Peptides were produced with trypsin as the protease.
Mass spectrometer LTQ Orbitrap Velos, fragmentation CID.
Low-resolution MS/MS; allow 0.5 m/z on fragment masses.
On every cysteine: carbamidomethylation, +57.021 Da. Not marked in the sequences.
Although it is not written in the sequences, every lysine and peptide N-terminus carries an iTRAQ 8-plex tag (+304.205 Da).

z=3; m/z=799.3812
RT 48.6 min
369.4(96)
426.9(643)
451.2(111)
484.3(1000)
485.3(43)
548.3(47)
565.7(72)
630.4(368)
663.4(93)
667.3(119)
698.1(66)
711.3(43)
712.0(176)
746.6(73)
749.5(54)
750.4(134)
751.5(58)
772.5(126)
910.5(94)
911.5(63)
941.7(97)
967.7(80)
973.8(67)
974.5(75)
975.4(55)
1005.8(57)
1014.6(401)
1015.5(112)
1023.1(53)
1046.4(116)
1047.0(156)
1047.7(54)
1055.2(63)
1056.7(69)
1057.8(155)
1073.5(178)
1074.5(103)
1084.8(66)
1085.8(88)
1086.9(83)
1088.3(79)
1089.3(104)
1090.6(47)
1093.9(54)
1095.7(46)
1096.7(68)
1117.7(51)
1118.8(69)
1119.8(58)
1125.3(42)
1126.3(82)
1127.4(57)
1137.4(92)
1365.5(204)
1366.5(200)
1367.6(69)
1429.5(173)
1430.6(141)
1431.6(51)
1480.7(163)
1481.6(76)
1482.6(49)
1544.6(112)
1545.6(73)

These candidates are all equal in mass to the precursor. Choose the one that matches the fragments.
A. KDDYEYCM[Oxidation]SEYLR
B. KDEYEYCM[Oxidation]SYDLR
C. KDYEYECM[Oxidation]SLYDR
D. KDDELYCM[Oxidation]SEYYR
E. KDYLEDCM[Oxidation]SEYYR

A, KDDYEYCM[Oxidation]SEYLR. Matched b and y ions: 16 for A, 5 for B, 6 for C, 10 for D and 6 for E.

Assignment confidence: almost certain, 99%
Peaks accounted for: 369.4 (b1++) | 426.9 (b2++) | 451.2 (y3) | 484.3 (b3++) | 630.4 (b5++) | 667.3 (y5) | 712.0 (b6++) | 967.7 (b3) | 973.8 (b10++) | 974.5 (y7) | 975.4 (y7 isotope) | 1046.4 (b11-H2O++ or b11-NH3++) | 1055.2 (b11++) | 1137.4 (y8) | 1429.5 (y10) | 1430.6 (y10 isotope) | 1544.6 (y11) | 1545.6 (y11 isotope)